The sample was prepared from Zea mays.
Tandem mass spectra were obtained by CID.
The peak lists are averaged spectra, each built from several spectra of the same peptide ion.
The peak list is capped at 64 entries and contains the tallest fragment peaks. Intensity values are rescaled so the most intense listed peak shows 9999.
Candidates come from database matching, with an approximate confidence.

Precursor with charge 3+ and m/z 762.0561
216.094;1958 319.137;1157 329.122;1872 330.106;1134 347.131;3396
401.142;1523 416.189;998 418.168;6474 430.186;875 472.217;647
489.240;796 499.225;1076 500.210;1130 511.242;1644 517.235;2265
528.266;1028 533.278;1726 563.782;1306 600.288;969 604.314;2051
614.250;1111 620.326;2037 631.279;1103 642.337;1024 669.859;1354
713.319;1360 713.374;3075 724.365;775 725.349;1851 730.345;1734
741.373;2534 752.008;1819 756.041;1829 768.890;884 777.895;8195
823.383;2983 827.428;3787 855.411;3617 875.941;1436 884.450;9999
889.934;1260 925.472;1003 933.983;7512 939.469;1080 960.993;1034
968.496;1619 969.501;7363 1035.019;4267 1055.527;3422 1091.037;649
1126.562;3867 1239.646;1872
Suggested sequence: NTMAVNVESVIASINHAGAVMR (prob. 99%)
Elemental formula: C95H162N30O31S2; Monoisotopic mass: 2283.1464 Da; Cleavages seen: 16 of 21
Identified fragments:
216.094: b2
319.137: a3
329.122: b3-H2O
330.106: b3-NH3
347.131: b3
401.142: b4-NH3
416.189: internal MAVN
418.168: b4
430.186: internal NVES
489.240: a5
499.225: b5-H2O
500.210: b5-NH3
517.235: b5
528.266: y10^2
533.278: y5
563.782: y11^2
604.314: y6
614.250: b6-NH3
620.326: y12^2
631.279: b6
669.859: y13^2
713.319: b7-NH3
713.374: y14^2
730.345: b7
741.373: y7
756.041: prec-H2O^3
768.890: y15-H2O^2
777.895: y15^2
827.428: y16^2
855.411: y8
875.941: y17-NH3^2
884.450: y17^2
925.472: y18-NH3^2
933.983: y18^2
960.993: y19-NH3^2
968.496: y9
969.501: y19^2
1035.019: y20^2
1055.527: y10
1126.562: y11
1239.646: y12